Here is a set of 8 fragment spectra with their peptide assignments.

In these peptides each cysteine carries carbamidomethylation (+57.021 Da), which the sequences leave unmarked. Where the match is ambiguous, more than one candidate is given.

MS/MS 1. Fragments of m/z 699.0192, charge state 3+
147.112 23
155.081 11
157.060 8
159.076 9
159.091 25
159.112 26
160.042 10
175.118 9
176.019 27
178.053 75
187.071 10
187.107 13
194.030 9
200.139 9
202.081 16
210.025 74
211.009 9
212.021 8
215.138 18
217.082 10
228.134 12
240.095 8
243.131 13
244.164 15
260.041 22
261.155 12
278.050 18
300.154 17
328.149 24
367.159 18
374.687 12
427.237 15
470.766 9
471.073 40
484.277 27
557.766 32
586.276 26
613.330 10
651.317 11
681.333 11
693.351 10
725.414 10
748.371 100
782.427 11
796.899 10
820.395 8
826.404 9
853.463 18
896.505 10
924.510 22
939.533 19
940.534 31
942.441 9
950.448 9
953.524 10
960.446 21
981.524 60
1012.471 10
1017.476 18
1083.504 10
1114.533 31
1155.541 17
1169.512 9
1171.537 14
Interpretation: GRFPPGIGAAGPGPDPNFQSR
Reliability: 99%
Modified residues: none
Precursor neutral mass: 2094.036 Da
Fragment annotation:
mz,ion
175.118,y(1)
228.134,int GIG
367.159,int PGPD
374.687,y(6) 2+
427.237,b(9) 2+
557.766,y(10) 2+
586.276,y(11) 2+
651.317,y(5)
693.351,parent-NH3 3+
725.414,b(7)
748.371,y(6)
782.427,b(8)
853.463,b(9)
896.505,a(10)
924.510,b(10)
942.441,y(8)-H2O
953.524,a(11)
960.446,y(8)
981.524,b(11)
1017.476,y(9)
1114.533,y(10)
1171.537,y(11)

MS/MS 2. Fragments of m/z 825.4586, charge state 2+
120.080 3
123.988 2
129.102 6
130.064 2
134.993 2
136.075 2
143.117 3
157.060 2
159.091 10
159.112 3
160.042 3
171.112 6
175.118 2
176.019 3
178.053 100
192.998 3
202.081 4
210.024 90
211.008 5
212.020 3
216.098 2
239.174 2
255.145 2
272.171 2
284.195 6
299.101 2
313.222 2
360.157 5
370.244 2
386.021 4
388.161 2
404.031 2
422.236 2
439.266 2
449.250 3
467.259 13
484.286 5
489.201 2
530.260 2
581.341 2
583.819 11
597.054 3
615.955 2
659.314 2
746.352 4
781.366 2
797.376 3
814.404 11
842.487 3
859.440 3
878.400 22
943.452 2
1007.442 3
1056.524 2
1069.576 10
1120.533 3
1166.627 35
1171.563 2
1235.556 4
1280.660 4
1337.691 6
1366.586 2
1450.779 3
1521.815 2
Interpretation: KALGNPPLLSSWNPR
Reliability: 99%
Modified residues: none
Precursor neutral mass: 1648.903 Da
Fragment annotation:
mz,ion
159.091,Imm-W
175.118,y(1)
255.145,y(2)-NH3
272.171,y(2)
313.222,b(3)
370.244,b(4)
388.161,int SWN
422.236,int NPPL
467.259,b(5)-NH3
484.286,b(5)
581.341,b(6)
583.819,y(10) 2+
746.352,y(6)
859.440,y(7)
1069.576,y(9)
1166.627,y(10)
1280.660,y(11)
1337.691,y(12)
1450.779,y(13)
1521.815,y(14)

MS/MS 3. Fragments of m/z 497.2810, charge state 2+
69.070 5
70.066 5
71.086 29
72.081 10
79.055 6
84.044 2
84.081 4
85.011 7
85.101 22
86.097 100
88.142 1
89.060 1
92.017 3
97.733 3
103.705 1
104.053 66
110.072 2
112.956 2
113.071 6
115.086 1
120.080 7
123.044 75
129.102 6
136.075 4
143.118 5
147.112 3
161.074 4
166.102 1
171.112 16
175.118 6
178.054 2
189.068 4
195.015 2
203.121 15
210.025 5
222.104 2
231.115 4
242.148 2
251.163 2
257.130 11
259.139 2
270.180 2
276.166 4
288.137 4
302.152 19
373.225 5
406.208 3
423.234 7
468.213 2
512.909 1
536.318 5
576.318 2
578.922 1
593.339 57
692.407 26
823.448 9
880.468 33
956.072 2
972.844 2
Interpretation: IGMVGLFTR
Reliability: 99%
Modified residues: none
Precursor neutral mass: 992.547 Da
Fragment annotation:
mz,ion
72.081,Imm-V
86.097,Imm-L/I
104.053,Imm-M
120.080,Imm-F
143.118,a(2)
161.074,int GM-CO
171.112,b(2)
175.118,y(1)
189.068,int GM
203.121,int MV-CO
231.115,int MV
259.139,y(2)-NH3
270.180,int VGL
276.166,y(2)
288.137,int GMV
302.152,b(3)
406.208,y(3)-NH3
423.234,y(3)
536.318,y(4)
576.318,y(5)-NH3
593.339,y(5)
692.407,y(6)
823.448,y(7)
880.468,y(8)

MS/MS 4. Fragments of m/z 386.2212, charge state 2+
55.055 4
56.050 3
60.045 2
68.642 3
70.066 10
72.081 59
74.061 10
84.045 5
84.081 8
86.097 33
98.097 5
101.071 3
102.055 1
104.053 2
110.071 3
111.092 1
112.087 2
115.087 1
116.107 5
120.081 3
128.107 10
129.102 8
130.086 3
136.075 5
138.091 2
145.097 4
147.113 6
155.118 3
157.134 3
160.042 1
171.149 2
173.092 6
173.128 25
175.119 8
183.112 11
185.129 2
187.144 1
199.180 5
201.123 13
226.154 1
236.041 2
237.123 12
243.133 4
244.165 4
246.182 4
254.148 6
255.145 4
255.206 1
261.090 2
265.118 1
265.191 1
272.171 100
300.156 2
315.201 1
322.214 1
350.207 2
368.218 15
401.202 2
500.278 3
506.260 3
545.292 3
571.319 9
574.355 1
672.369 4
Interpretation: VTALDPR
Reliability: 95%
Modified residues: none
Precursor neutral mass: 770.428 Da
Fragment annotation:
mz,ion
70.066,Imm-P
72.081,Imm-V
74.061,Imm-T
86.097,Imm-L/I
112.087,Imm-R-NH3
145.097,int TA-CO
157.134,int AL-CO
173.092,int TA
173.128,a(2)
175.119,y(1)
183.112,b(2)-H2O
185.129,int AL
201.123,b(2)
244.165,a(3)
254.148,b(3)-H2O
255.145,y(2)-NH3
272.171,y(2)
300.156,int ALD
401.202,int TALD
571.319,y(5)
672.369,y(6)

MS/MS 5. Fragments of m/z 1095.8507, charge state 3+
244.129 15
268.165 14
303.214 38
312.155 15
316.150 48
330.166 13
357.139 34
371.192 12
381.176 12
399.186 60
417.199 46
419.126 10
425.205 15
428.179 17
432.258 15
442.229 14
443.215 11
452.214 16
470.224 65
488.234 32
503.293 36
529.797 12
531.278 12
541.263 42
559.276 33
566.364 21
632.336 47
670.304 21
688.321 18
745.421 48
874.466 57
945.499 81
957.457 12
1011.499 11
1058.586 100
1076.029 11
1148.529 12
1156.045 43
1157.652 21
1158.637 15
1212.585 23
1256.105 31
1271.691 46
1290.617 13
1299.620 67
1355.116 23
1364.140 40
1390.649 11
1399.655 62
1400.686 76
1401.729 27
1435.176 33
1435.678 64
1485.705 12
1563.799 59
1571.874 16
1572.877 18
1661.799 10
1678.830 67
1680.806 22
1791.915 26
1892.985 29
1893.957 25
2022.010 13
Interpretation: SDLTAAESSLCEETLDYENVLAEIEAEKR
Reliability: 99%
Modified residues: only the fixed ones
Precursor neutral mass: 3284.530 Da
Fragment annotation:
mz,ion
244.129,int TAA
303.214,y(2)
312.155,int DLT-H2O
316.150,b(3)
330.166,int DLT
399.186,b(4)-H2O
417.199,b(4)
419.126,int CEE
432.258,y(3)
443.215,int AEIE
470.224,b(5)-H2O
488.234,b(5)
503.293,y(4)
529.797,y(9) 2+
531.278,a(6)
541.263,b(6)-H2O
559.276,b(6)
632.336,y(5)
670.304,b(7)-H2O
688.321,b(7)
745.421,y(6)
874.466,y(7)
945.499,y(8)
957.457,b(10)-H2O
1011.499,y(17) 2+
1058.586,y(9)
1076.029,y(18) 2+
1156.045,y(19) 2+
1157.652,y(10)
1212.585,y(20) 2+
1256.105,y(21) 2+
1271.691,y(11)
1290.617,y(22)-H2O 2+
1299.620,y(22) 2+
1364.140,y(23) 2+
1390.649,y(24)-H2O 2+
1399.655,y(24) 2+
1435.176,y(25) 2+
1435.678,y(25) 2+ isotope
1485.705,y(26) 2+
1563.799,y(13)
1661.799,y(14)-NH3
1678.830,y(14)
1791.915,y(15)
1892.985,y(16)
2022.010,y(17)

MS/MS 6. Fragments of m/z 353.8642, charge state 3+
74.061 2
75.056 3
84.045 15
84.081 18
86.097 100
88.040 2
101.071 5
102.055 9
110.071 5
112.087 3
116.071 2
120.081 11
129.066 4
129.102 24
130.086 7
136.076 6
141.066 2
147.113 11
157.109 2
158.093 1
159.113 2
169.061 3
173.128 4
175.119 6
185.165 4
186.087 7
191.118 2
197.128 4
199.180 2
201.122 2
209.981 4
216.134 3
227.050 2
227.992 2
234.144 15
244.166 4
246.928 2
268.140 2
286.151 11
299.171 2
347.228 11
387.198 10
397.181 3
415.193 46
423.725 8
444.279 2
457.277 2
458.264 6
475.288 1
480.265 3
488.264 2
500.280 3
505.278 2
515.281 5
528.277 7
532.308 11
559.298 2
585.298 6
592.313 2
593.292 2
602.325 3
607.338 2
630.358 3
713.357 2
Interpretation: REELGQLSK
Reliability: 99%
Modified residues: none
Precursor neutral mass: 1058.571 Da
Fragment annotation:
mz,ion
74.061,y(1) 2+
84.045,Imm-E-H2O
84.081,Imm-K-NH3
86.097,Imm-L/I
101.071,Imm-Q
102.055,Imm-E
112.087,Imm-R-NH3
129.102,y(1)-H2O
130.086,y(1)-NH3
147.113,y(1)
158.093,int GQ-CO
173.128,int LS-CO
186.087,int GQ
201.122,int LS
216.134,y(2)-H2O
234.144,y(2)
268.140,b(2)-H2O
286.151,b(2)
299.171,int LGQ
347.228,y(3)
387.198,a(3)
397.181,b(3)-H2O
415.193,b(3)
457.277,y(4)-H2O
458.264,y(4)-NH3
475.288,y(4)
500.280,a(4)
515.281,y(5)-NH3
528.277,b(4)
532.308,y(5)
585.298,b(5)
713.357,b(6)

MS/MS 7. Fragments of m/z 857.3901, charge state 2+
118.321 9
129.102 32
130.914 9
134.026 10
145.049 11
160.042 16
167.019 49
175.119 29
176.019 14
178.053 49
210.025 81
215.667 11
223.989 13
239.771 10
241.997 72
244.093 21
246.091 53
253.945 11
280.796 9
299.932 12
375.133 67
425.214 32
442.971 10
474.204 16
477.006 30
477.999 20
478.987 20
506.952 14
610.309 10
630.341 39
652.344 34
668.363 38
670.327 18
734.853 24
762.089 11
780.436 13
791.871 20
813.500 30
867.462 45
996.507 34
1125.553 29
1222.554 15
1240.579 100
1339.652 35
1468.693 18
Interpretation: MNEVDEESKQVSYR
Reliability: 99%
Modified residues: none
Precursor neutral mass: 1712.766 Da
Fragment annotation:
mz,ion
175.119,y(1)
244.093,int NE
246.091,b(2)
375.133,b(3)
425.214,y(3)
474.204,b(4)
652.344,y(5)
670.327,y(11) 2+
734.853,y(12) 2+
780.436,y(6)
791.871,y(13) 2+
867.462,y(7)
996.507,y(8)
1125.553,y(9)
1240.579,y(10)
1339.652,y(11)
1468.693,y(12)

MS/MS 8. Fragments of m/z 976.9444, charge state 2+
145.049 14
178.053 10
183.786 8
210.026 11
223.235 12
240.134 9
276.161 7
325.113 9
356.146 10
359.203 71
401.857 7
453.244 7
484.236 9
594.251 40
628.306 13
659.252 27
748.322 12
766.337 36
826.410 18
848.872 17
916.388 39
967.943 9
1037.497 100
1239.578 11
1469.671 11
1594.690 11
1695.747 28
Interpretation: [Acetyl]-SKPEETSDPNPTGPDPSR
Reliability: 90%
Modified residues: acetylation on the N-terminus
Precursor neutral mass: 1951.874 Da
Fragment annotation:
mz,ion
240.134,b(2)-H2O
356.146,int PEE
359.203,y(3)
484.236,b(4)
628.306,y(6)
659.252,int PEETSD
826.410,y(8)
916.388,b(8)
967.943,parent-H2O 2+
1037.497,y(10)
1239.578,y(12)
1469.671,y(14)
1594.690,b(15)
1695.747,y(16)

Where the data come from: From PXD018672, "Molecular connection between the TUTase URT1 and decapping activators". The sample originates from Arabidopsis thaliana. Arabidopsis plants expressing tagged URT1 or a mutant form (m1URT1) were used for immunoprecipitation with formaldehyde crosslinking, followed by LC-MS/MS to find URT1 interacting proteins. Tagged-URT1 pull-downs were compared with control pull-downs from Col-0 or GFP-only plants. Anti-myc or anti-GFP magnetic bead IP from flower extracts, formaldehyde crosslinking in some; trypsin digestion; nanoLC-MS/MS on Q Exactive+ or TripleTOF 5600; spectral count quantification. Protein cleavage by trypsin.